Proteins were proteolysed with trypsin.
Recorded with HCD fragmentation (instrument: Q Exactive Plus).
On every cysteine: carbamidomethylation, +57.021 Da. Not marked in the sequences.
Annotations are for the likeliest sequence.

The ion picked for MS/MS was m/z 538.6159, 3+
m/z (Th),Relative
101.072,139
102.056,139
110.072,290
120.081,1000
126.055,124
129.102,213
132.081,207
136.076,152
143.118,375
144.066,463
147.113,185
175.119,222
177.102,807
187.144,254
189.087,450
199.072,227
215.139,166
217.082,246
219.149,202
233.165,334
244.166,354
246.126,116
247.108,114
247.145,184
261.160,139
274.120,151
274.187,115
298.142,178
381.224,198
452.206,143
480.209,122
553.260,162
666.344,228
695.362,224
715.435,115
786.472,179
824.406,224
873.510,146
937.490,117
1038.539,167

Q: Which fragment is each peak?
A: [(101.07, "immonium Q"), (102.06, "immonium E"), (110.07, "immonium H"), (120.08, "immonium F"), (129.10, "y1-18"), (147.11, "y1"), (187.14, "LT-28 internal"), (189.09, "a2"), (199.07, "b2-18"), (215.14, "LT internal"), (217.08, "b2"), (219.15, "VF-28 internal"), (233.17, "FL-28 internal"), (244.17, "y2"), (247.15, "VF internal"), (261.16, "FL internal"), (298.14, "b3-18"), (381.22, "y3"), (452.21, "WQH internal"), (695.36, "y5"), (824.41, "y6"), (937.49, "y7"), (1038.54, "y8")]

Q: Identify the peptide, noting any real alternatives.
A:
- DTVFLTLEWQHPK (99%)

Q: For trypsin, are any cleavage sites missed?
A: No site was missed.